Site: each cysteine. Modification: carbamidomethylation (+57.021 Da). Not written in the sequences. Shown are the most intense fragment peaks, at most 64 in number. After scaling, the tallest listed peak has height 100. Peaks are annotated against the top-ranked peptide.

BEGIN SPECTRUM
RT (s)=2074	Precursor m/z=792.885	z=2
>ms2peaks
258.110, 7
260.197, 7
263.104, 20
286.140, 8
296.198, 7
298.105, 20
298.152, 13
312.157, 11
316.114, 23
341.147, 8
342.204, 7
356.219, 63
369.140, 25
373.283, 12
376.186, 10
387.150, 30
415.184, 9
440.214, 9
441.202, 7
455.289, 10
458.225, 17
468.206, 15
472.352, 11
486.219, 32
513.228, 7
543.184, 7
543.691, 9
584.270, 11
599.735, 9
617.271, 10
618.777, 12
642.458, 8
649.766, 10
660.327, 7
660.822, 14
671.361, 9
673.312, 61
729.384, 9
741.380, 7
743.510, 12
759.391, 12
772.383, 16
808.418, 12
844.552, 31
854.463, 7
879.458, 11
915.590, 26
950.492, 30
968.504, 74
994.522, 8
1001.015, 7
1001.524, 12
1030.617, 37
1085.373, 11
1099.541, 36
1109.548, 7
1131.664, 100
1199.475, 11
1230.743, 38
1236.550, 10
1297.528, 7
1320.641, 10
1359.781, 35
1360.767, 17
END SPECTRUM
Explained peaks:
298.152  y3 +HAA
673.312  y6 +PMF
772.383  y7 +V
968.504  y9 +PV
1099.541  y10 +M
316.114  b3 +EAD
387.150  b4 +A
486.219  b5 +V
298.105  b3-H2O
369.140  b4-H2O
468.206  b5-H2O
458.225  a5
258.110  internal ADA
286.140  internal DAV
296.198  internal PVV
513.228  internal PMFH
671.361  internal PVVPMF
What it could be:
1. EADAVMPVVPMFHAA: 99%
Modifications: none; Theoretical neutral mass: 1583.7476 Da; Matched intensity: 35%; From protein: Medium-chain fatty acid--CoA ligase (alkK, Q1CYM5); Organism: Myxococcus xanthus; Specificity: one end was not made by the enzyme

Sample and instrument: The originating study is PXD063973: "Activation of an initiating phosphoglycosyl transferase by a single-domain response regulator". Sample source (organism): Myxococcus xanthus DK 1622. Sample conditions: strain: DK1622 background; material: cells. Protease: trypsin. Peptides were fragmented with HCD and the spectra were recorded on Orbitrap Exploris 480.